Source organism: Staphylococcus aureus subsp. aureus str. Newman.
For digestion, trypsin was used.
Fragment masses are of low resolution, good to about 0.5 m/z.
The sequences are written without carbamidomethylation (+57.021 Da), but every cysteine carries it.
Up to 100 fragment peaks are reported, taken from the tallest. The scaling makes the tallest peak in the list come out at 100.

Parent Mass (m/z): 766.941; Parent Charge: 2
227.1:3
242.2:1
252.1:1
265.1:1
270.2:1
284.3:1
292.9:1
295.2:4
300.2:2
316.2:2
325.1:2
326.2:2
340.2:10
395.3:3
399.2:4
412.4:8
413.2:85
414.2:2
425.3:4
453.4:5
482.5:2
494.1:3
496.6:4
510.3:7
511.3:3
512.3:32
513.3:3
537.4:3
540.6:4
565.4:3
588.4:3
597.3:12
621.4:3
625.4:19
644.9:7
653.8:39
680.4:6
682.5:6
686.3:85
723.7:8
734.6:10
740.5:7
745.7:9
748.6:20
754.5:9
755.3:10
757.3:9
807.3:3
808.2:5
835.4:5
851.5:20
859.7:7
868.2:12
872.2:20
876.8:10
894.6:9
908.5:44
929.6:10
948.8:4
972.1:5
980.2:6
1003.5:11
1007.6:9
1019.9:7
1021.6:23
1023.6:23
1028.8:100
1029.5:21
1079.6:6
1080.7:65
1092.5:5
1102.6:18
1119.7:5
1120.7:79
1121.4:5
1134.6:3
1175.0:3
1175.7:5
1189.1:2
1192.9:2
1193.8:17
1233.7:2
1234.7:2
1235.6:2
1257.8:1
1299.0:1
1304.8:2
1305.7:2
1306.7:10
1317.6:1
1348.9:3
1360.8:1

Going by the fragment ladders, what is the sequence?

Taking the precursor at m/z 766.941 with its charge of 2+, we get a neutral mass of 1531.867 Da.

With water plus a proton (19.018) as the starting point, the y ladder from the C-terminus reads:
y2 316.2: +297.2 = a gap consistent with C(+57.02) + H
y3 413.2: +97.0 = P
y4 512.3: +99.1 = V
y6 754.5: +242.2 = a gap consistent with E + L/I, or K/Q + N
y7 851.5: +97.0 = P
y8 908.5: +57.0 = G
y9 1023.6: +115.1 = D
y10 1080.7: +57.1 = G
y11 1193.8: +113.1 = L/I
y12 1306.7: +112.9 = L/I
Last y ion to MH+: 226.2 = a gap consistent with E + P, or L/I + L/I

We read the b series from the N-terminus, starting from a proton (1.007):
b2 227.1: +226.1 = a gap consistent with E + P, or L/I + L/I
b3 340.2: +113.1 = L/I
b4 453.4: +113.2 = L/I
b5 510.3: +56.9 = G
b7 682.5: +172.2 = a gap consistent with A + T, or D + G
b(n) 1021.6: +339.1 = a gap of unknown composition
b(n) 1120.7: +99.1 = V
b(n) 1348.9: +228.2 = a gap consistent with D + L/I, or E + V, or M + P, or N + N
Between the last b ion and the whole peptide (MH+ - H2O): 166.0 = a gap of unknown composition

The complement of y 316.2 lies 131.2 from b 1348.9: M

Reading, N- to C-terminus: {226.1}LLGDGP{242.2}VPM{166.0} (unresolved stretches are given as masses). Mass does not tell L from I, so L stands for either.

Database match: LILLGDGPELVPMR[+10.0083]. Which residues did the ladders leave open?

LI accounts for the 226.1 gap (calc. 226.168).
EL accounts for the 242.2 gap (calc. 242.127).
R[+10.0083] accounts for the 166.0 gap (calc. 166.109).
The whole peptide comes to 1531.867 Da, against 1531.867 measured.

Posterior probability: 99%
Fragment assignments:
- y3, 413.2
- b11, 1120.7
- y10, 1080.7
- y8, 908.5
- y12^2+, 653.8
- y4, 512.3
- y9, 1023.6
- b10, 1021.6
- y7, 851.5
- y5 or b6, 625.4
- b11-18, 1102.6
- y11, 1193.8
- y11^2+ or a6, 597.3
- y12, 1306.7
- b3, 340.2
- y6, 754.5
- b5, 510.3
- b7, 682.5
- b4, 453.4
- y11-18, 1175.7
- a4, 425.3
- b13, 1348.9
- b5 iso1, 511.3
- b2, 227.1
- y4 iso1, 513.3
- y3-18, 395.3
- a5, 482.5
- y3 iso1, 414.2
- y2, 316.2